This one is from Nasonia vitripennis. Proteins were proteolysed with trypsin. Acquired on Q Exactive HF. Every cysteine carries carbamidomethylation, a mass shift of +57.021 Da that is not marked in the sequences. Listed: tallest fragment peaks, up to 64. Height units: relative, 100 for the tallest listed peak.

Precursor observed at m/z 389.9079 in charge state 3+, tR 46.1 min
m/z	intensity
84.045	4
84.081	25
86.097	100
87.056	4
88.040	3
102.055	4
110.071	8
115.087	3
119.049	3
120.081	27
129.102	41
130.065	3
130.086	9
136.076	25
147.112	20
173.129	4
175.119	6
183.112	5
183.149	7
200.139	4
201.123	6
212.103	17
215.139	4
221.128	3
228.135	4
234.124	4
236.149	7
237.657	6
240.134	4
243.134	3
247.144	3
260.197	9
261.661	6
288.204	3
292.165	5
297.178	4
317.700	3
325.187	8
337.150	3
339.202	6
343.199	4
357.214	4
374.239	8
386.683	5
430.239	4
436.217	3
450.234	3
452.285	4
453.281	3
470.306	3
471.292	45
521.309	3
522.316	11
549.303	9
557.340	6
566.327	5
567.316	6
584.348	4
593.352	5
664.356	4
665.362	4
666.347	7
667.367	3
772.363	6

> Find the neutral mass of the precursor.
The expression (m/z − 1.00728) × 3 evaluates to 1166.702 Da.

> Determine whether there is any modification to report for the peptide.
No, none.

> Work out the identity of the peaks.
y1 (147.112) | y2 (260.197) | y3 (374.239) | y4 (471.292) | y4^2 (236.149) | b3 (357.214) | y1-H2O (129.102) | y1-NH3 (130.086) | y4-H2O (453.281) | b2-H2O (240.134) | b3-H2O (339.202) | b4-H2O (452.285) | b5-H2O (566.327) | b5-NH3 (567.316) | a1 (102.055) | int. LN-CO (200.139) | int. PN (212.103) | int. LN (228.135) | int. NLP (325.187) | imm(E-H2O) (84.045) | imm(K-NH3) (84.081) | imm(L/I) (86.097) | imm(N) (87.056)

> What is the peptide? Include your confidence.
#1 EKVLNLPNIK (near certain, 99%)

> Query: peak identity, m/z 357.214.
m/z 357.214 is labelled b3, which refers to the first 3 residues (EKV), charge 1+.

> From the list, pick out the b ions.
b3.

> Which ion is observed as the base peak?
Ion: imm(L/I). m/z: 86.097. Corresponds to the immonium ion of leucine or isoleucine.